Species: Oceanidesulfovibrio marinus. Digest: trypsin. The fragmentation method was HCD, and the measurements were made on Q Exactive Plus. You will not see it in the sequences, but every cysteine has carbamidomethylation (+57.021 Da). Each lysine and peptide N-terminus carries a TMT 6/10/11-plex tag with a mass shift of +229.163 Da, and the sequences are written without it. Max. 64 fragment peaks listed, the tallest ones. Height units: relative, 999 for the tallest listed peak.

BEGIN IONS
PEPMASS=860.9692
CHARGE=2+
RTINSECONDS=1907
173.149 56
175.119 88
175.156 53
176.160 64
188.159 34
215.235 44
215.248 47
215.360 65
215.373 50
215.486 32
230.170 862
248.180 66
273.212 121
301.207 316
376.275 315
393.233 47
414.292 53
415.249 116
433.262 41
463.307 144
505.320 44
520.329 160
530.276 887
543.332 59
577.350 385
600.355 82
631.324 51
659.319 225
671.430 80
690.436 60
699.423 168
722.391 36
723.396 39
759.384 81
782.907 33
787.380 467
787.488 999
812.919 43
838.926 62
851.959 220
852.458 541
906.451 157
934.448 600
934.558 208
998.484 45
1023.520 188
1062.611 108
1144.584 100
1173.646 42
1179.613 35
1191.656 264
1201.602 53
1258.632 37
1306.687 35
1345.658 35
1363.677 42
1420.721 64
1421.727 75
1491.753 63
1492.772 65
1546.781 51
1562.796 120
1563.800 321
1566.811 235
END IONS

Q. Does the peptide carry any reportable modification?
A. No, none.

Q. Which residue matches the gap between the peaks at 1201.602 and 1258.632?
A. The observed gap, 57.030, agrees with the residue mass of glycine (G), 57.021.

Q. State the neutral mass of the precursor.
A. 1719.924 Da, found by subtracting 1.00728 from the m/z and multiplying the difference by 2.

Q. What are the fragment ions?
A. 787.49 (y6), 530.28 (b3), 230.17 (intact tag), 934.45 (b6), 852.46 (prec-NH3++), 787.38 (b5), 577.35 (y4), 301.21 (b1), 376.28 (y1), 1191.66 (y9), 659.32 (b4), 851.96 (prec-H2O++), 934.56 (y7), 520.33 (y3), 906.45 (a6), 463.31 (y2), 273.21 (a1), 415.25 (b2), 1062.61 (y8), 1144.58 (b8), 759.38 (a5), 1421.73 (y11 isotope), 1420.72 (y11), 690.44 (y5), 1201.60 (b9), 631.32 (a4), 1173.65 (y9-H2O), 1258.63 (b10), 1345.66 (b11), 1306.69 (y10)

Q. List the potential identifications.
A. ANDEQFPLGGSK (confidence 99%)

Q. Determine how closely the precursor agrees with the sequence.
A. Expected m/z 860.9671; deviation +2.4 ppm.

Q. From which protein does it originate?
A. Transketolase (E8L03_20690, A0ABX6NNI3), residues 481 to 492.